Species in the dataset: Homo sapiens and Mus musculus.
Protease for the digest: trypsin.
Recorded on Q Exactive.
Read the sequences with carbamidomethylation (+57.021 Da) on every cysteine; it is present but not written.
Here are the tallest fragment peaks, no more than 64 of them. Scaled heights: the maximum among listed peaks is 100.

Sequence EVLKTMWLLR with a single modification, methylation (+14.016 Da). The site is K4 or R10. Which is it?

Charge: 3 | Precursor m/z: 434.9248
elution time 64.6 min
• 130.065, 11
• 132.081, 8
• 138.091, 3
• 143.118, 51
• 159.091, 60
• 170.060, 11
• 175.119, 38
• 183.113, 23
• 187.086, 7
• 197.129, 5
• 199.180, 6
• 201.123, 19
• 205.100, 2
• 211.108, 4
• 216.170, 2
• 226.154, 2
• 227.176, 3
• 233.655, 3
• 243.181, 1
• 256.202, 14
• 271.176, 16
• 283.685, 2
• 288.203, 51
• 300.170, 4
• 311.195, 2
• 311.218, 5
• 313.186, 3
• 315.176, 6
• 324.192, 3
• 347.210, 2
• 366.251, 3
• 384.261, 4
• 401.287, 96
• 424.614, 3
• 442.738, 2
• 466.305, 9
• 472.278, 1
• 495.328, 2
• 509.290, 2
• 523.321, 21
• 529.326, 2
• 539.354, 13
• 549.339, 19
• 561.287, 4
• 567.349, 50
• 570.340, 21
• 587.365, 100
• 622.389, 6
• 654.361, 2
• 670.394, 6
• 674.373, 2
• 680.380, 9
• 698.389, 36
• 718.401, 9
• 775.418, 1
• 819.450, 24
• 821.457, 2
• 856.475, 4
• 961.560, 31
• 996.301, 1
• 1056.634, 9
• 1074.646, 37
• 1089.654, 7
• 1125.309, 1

Placement on K4 fits y1 at 175.119, y2 at 288.203 and y3 at 401.287; placement on R10 does not. K4 carries the modification: EVLK[Methyl]TMWLLR.

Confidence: 90%
Ions assigned: 175.12 is y1 | 288.20 is y2 | 401.29 is y3 | 587.37 is y4 | 718.40 is y5 | 819.45 is y6 | 961.56 is y7 | 1074.65 is y8 | 271.18 is y2-17 | 384.26 is y3-17 | 570.34 is y4-17 | 472.28 is y7-18^2+ | 1056.63 is y8-18 | 211.11 is b2-18 | 324.19 is b3-18 | 466.31 is b4-18 | 233.66 is b4-18^2+ | 567.35 is b5-18 | 698.39 is b6-18 | 442.74 is b7-18^2+ | 201.12 is a2 | 199.18 is internal LL-28 | 227.18 is internal LL | 256.20 is internal LK[Methyl] | 300.17 is internal WL | 561.29 is internal K[Methyl]TMW | 159.09 is imm. W